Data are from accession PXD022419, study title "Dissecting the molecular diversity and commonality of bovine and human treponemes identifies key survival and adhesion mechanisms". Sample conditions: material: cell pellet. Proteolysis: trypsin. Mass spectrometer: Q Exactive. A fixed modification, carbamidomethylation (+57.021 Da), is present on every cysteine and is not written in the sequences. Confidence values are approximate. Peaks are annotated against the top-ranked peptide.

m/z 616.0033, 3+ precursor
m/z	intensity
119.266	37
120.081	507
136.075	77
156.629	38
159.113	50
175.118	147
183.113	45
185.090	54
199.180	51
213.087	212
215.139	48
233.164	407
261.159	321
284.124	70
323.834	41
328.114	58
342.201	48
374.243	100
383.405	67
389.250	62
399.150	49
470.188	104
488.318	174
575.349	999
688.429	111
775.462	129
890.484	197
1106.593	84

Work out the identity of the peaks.
immonium F = 120.081 | y1 = 175.118 | int. DP-CO = 185.090 | int. DP = 213.087 | int. LT = 215.139 | a2 = 233.164 | b2 = 261.159 | int. PDA = 284.124 | int. DPD = 328.114 | int. LLD = 342.201 | b3 = 374.243 | y3 = 389.250 | int. DPDA = 399.150 | int. PDAAD = 470.188 | y4 = 488.318 | y5 = 575.349 | y6 = 688.429 | y7 = 775.462 | y8 = 890.484

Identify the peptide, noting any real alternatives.
FILLDPDAADSISVLTR (near certain)

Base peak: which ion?
m/z 575.349 is identified as y5, representing the last 5 residues (SVLTR), charge 1+.

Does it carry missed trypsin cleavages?
Missed sites: 0.